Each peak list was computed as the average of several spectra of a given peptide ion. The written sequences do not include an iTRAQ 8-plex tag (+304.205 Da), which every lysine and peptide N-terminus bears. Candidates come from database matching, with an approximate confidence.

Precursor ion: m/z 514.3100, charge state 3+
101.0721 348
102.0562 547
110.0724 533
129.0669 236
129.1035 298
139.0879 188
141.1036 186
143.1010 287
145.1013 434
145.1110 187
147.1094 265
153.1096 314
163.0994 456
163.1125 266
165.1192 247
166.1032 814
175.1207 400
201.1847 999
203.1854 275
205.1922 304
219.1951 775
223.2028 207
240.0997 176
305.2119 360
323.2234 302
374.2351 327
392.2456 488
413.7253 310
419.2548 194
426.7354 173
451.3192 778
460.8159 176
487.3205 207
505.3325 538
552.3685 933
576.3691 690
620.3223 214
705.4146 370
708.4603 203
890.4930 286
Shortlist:
1) SLAEQGVTK - confident, 99%
Chemical formula: C53[13C]14H117N17[15N]2O21
Share of listed intensity explained: 38%
Species: Escherichia coli
Labelled peaks:
101.0721 348 imm(Q)
102.0562 547 imm(E)
110.0724 533 ?
129.0669 236 ?
129.1035 298 ?
139.0879 188 ?
141.1036 186 ?
143.1010 287 ?
145.1013 434 ?
145.1110 187 ?
147.1094 265 ?
153.1096 314 ?
163.0994 456 ?
163.1125 266 ?
165.1192 247 ?
166.1032 814 ?
175.1207 400 ?
201.1847 999 ?
203.1854 275 ?
205.1922 304 ?
219.1951 775 ?
223.2028 207 ?
240.0997 176 ?
305.2119 360 whole tag
323.2234 302 ?
374.2351 327 ?
392.2456 488 b1
413.7253 310 ?
419.2548 194 ?
426.7354 173 ?
451.3192 778 y1
460.8159 176 ?
487.3205 207 b2-H2O
505.3325 538 b2
552.3685 933 y2
576.3691 690 b3
620.3223 214 ?
705.4146 370 b4
708.4603 203 y4
890.4930 286 b6

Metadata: Sample organism: Escherichia coli. The fragments were produced by HCD.